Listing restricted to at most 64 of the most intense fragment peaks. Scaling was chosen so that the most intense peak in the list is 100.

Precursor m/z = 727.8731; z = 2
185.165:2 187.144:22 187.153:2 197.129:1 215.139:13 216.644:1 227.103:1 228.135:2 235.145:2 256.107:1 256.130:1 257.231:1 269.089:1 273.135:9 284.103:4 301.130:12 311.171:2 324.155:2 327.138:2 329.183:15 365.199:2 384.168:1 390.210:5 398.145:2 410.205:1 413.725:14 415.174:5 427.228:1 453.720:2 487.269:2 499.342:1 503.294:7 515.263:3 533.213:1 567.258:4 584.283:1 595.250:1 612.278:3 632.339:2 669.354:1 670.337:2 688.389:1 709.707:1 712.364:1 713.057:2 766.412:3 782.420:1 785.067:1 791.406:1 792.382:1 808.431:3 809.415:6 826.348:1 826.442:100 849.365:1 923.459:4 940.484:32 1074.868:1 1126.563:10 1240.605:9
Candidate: TINWNPPEIGTGR
Confidence in the match: confident, 99%
Modifications: none
Chemical formula: C64H99N19O20
Calculated monoisotopic mass: 1453.7314 Da
Precursor error: +0.2 ppm
Backbone bonds with an ion: 8 of 12
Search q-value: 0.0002
Organism: Chlorobaculum tepidum
Residues whose order the peaks leave open: T1-I2, G10-R13
Fragment ions:
ion	m/z
a2	187.144
b2-H2O	197.129
b2	215.139
internal PE	227.103
internal IN	228.135
internal NW-CO	273.135
internal NW	301.130
b3-H2O	311.171
internal PPE	324.155
b3	329.183
y7²⁺	365.199
y4	390.210
y8²⁺	413.725
internal NWN	415.174
a4	487.269
y5	503.294
b4	515.263
b5-NH3	612.278
y6	632.339
y7-NH3	712.364
y8-H2O	808.431
y8-NH3	809.415
y8	826.442
y9-NH3	923.459
y9	940.484
y10	1126.563
y11	1240.605

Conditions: The sample under study is from Chlorobaculum tepidum TLS. The sample: material: extracellular sulfur globules; time: 40 hours post incubation. Peptides were generated by digestion with trypsin. Peptide fragmentation: HCD.